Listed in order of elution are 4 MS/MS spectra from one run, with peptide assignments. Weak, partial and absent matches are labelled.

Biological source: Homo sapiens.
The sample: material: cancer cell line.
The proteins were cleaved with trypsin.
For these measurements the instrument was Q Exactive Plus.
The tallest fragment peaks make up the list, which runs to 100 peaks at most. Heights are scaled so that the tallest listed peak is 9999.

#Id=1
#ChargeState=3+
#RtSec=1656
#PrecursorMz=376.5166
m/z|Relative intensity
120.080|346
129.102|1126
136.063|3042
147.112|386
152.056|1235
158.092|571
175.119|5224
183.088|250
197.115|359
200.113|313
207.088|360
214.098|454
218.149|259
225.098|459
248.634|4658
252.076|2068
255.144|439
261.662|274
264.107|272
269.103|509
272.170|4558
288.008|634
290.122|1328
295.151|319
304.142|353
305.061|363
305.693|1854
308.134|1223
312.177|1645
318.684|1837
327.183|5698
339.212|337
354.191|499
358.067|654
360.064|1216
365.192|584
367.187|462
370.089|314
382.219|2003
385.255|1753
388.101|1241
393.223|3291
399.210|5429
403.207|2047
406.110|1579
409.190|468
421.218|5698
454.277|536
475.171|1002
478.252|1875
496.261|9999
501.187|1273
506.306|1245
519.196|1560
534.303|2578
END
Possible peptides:
* S[Phospho]HTLLPSHR [0.75]
* SHT[Phospho]LLPSHR [0.25]
Localization is not certain.
Measured neutral mass: 1126.528 Da
Assigned peaks, assuming the first: 158.092 -> y(1)-NH3+; 175.119 -> y(1)+; 207.088 -> b(2)-H3PO4+; 225.098 -> SH internal; 248.634 -> y(4)++; 295.151 -> y(2)-NH3+; 305.061 -> b(2)+; 308.134 -> b(3)-H3PO4+; 312.177 -> y(2)+; 388.101 -> b(3)-H2O+; 399.210 -> y(3)+; 406.110 -> b(3)+; 421.218 -> b(4)-H3PO4+; 478.252 -> y(4)-H2O+; 496.261 -> y(4)+; 501.187 -> b(4)-H2O+; 519.196 -> b(4)+; 534.303 -> b(5)-H3PO4+

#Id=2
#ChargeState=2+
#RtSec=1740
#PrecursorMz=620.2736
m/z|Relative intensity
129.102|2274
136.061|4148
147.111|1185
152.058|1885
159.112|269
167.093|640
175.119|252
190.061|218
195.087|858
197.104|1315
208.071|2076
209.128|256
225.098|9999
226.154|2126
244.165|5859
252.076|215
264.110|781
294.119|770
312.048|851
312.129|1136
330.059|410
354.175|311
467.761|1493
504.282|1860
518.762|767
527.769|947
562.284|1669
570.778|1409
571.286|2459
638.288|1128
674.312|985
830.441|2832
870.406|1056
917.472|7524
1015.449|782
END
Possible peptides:
* SHSGSIS[Phospho]PYPK [0.75]
* SHSGS[Phospho]ISPYPK [0.20]
Localization is not certain.
Measured neutral mass: 1238.533 Da
Assigned peaks, assuming the first: 129.102 -> y(1)-H2O+; 147.111 -> y(1)+; 197.104 -> a(2)+; 225.098 -> b(2)+; 226.154 -> y(2)-H2O+; 244.165 -> y(2)+; 294.119 -> b(3)-H2O+; 312.129 -> b(3)+; 504.282 -> y(4)+; 527.769 -> y(10)-H3PO4++; 571.286 -> parent-H3PO4++; 638.288 -> b(7)-H3PO4+; 830.441 -> y(8)-H3PO4+; 917.472 -> y(9)-H3PO4+; 1015.449 -> y(9)+

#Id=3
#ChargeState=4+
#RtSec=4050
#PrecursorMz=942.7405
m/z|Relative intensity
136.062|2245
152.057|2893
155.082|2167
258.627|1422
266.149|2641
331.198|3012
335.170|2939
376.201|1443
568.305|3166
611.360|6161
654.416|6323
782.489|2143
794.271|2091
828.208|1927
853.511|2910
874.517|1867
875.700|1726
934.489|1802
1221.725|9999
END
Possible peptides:
* ASSSLPAFLPTTHS[Phospho]PPGPQQPPASLPGLTAQPLLSPK [0.30]
* ASSS[Phospho]LPAFLPTTHSPPGPQQPPASLPGLTAQPLLSPK [0.05]
* ASS[Phospho]SLPAFLPTTHSPPGPQQPPASLPGLTAQPLLSPK [0.05]
* AS[Phospho]SSLPAFLPTTHSPPGPQQPPASLPGLTAQPLLSPK [0.05]
* something else [0.55]
Localization is not certain.
Measured neutral mass: 3766.933 Da
Assigned peaks, assuming the first: 155.082 -> PG internal; 266.149 -> PPA internal; 331.198 -> y(3)+; 568.305 -> PGLTAQ internal; 611.360 -> y(12)++; 654.416 -> y(6)+; 782.489 -> y(7)+; 853.511 -> y(8)+; 1221.725 -> y(12)+

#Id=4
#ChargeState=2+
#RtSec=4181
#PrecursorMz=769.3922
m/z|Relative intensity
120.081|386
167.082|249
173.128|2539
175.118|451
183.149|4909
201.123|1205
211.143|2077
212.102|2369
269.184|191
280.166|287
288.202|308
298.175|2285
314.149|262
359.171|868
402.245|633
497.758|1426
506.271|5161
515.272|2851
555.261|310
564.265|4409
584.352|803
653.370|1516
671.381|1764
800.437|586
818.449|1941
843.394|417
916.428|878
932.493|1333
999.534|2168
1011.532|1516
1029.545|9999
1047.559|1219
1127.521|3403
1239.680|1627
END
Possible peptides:
* SLPLPNFSS[Phospho]LNLR [0.95]
* SLPLPNFS[Phospho]SLNLR [0.05]
Localization is not certain.
Modified residues: phosphorylation on S9
Cleavages seen: 7 of 12
Measured neutral mass: 1536.770 Da
Assigned peaks, assuming the first: 120.081 -> imm. F; 173.128 -> a(2)+; 175.118 -> y(1)+; 183.149 -> LP-CO internal; 201.123 -> b(2)+; 211.143 -> LP internal; 212.102 -> PN internal; 280.166 -> b(3)-H2O+; 288.202 -> y(2)+; 298.175 -> b(3)+; 359.171 -> PNF internal; 402.245 -> y(3)+; 515.272 -> y(9)-H3PO4++; 555.261 -> y(9)-H2O++; 564.265 -> y(9)++; 584.352 -> y(5)-H3PO4+; 671.381 -> y(6)-H3PO4+; 818.449 -> y(7)-H3PO4+; 916.428 -> y(7)+; 932.493 -> y(8)-H3PO4+; 1029.545 -> y(9)-H3PO4+; 1127.521 -> y(9)+; 1239.680 -> y(11)-H3PO4+